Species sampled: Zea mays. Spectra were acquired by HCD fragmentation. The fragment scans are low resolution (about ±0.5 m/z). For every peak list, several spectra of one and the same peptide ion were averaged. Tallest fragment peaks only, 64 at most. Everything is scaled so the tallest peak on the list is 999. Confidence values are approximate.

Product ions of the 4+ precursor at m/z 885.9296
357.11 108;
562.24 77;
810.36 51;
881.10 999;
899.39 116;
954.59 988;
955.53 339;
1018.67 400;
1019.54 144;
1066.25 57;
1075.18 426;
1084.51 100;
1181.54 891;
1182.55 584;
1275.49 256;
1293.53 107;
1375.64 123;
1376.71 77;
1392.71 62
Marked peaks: 881.10 y19(2+); 954.59 y20(2+); 1018.67 y21(2+); 1066.25 y22-18(2+); 1075.18 y22(2+); 1084.51 y11; 1181.54 y12; 1182.55 y12 iso1; 1275.49 b12-18; 1293.53 b12; 1375.64 y14; 1376.71 y14 iso1; 1392.71 b13
ID: M[+15.9949]PALTEIFGDDSVLQFGGGTLGHPWGNAPGAAANR (60%) or other (40%)